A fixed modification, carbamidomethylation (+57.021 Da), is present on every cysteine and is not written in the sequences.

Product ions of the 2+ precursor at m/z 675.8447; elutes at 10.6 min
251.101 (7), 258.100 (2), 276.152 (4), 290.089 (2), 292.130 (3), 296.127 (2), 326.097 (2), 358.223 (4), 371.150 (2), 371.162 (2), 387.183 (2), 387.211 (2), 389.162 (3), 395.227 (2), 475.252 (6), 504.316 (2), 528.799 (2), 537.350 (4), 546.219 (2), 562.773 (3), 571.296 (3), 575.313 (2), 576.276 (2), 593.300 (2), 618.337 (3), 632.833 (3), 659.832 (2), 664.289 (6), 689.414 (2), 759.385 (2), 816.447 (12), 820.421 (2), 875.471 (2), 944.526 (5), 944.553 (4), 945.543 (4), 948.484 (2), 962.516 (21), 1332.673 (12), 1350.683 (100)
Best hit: DYQKEVLAQEK
Confidence in the match: almost certain, 99%
Next best: none
Modifications: none
Bond coverage: 6 of 10
Neutral mass: 1349.675 Da
Annotation:
251.101 7 a2
258.100 2 ?
276.152 4 y2
290.089 2 ?
292.130 3 ?
296.127 2 ?
326.097 2 ?
358.223 4 ?
371.150 2 ?
371.162 2 ?
387.183 2 y3-17
387.211 2 ?
389.162 3 ?
395.227 2 ?
475.252 6 y4
504.316 2 ?
528.799 2 ?
537.350 4 ?
546.219 2 ?
562.773 3 ?
571.296 3 ?
575.313 2 ?
576.276 2 ?
593.300 2 ?
618.337 3 y10^2+
632.833 3 ?
659.832 2 ?
664.289 6 b5
689.414 2 ?
759.385 2 ?
816.447 12 y7
820.421 2 ?
875.471 2 ?
944.526 5 ?
944.553 4 y8
945.543 4 ?
948.484 2 ?
962.516 21 ?
1332.673 12 ?
1350.683 100 parent

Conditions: The sample derives from Nicotiana benthamiana. Cleaved with trypsin.